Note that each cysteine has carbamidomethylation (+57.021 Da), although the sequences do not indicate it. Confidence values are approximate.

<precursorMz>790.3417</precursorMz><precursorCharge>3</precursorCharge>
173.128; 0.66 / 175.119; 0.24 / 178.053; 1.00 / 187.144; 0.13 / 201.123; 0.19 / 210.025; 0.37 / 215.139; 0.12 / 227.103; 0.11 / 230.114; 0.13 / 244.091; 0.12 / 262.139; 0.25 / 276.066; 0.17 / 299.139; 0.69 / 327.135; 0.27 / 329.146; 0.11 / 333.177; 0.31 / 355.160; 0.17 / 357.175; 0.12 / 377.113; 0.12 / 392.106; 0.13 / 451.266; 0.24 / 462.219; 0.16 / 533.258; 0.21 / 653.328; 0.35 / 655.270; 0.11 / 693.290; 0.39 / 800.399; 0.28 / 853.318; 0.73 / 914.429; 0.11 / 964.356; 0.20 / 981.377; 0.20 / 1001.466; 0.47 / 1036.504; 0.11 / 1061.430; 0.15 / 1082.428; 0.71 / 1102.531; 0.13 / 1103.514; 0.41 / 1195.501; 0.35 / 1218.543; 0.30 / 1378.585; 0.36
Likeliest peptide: YYAEQYNEILTQCCAEADK (99%)
Calculated mass: 2367.9988 Da
Error: +1.9 ppm
Backbone bonds with an ion: 12 of 18
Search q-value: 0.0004
Protein match: Albumin (Alb, P07724)
Position in protein: 180-198
Observed mass: 2368.003 Da
Termini: one end was not made by the enzyme
Fragment matches:
m/z 187.144: internal-LT-CO
m/z 215.139: internal-LT
m/z 230.114: internal-TQ
m/z 244.091: internal-NE
m/z 262.139: y2
m/z 299.139: a2
m/z 327.135: b2
m/z 329.146: internal-AEQ
m/z 333.177: y3
m/z 357.175: internal-NEI
m/z 392.106: internal-CCA
m/z 462.219: y4
m/z 533.258: y5
m/z 655.270: b5
m/z 693.290: y6
m/z 853.318: y7
m/z 964.356: y8-NH3
m/z 981.377: y8
m/z 1061.430: b8
m/z 1082.428: y9
m/z 1195.501: y10

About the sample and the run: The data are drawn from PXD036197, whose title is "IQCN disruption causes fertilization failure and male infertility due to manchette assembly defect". Species of origin: Mus musculus. Sample conditions: strain: C57BL/6J; material: testis; time: 8 weeks of age; extract: calmodulin immunoprecipitation eluate. Digestion protease: trypsin. The peptides were measured on Q Exactive HF. Fragment m/z values are singly charged equivalents where a charge could be assigned, and as recorded otherwise.